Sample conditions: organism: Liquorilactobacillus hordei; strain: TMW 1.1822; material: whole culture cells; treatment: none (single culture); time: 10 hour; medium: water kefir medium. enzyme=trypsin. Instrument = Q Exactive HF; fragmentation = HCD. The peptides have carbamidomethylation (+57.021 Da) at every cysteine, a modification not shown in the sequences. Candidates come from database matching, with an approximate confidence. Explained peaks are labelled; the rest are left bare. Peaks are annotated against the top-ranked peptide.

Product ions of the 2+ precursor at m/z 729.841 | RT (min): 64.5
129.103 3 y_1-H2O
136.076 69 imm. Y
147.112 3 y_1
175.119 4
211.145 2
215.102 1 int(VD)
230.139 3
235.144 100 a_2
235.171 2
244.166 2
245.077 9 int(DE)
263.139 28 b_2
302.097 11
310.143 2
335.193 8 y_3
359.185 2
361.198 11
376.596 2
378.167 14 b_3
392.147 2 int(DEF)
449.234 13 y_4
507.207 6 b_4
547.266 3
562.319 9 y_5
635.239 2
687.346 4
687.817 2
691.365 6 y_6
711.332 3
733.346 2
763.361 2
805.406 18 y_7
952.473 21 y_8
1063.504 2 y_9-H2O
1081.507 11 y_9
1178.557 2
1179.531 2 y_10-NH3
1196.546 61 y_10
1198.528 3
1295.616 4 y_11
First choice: YVDEFNELNSTK
Certainty: firm
Calculated monoisotopic mass: 1457.6674 Da; Matched intensity: 86%; Cleavages seen: 10 of 11; Protein's organism: Liquorilactobacillus hordei; Order taken from the database: S10-T11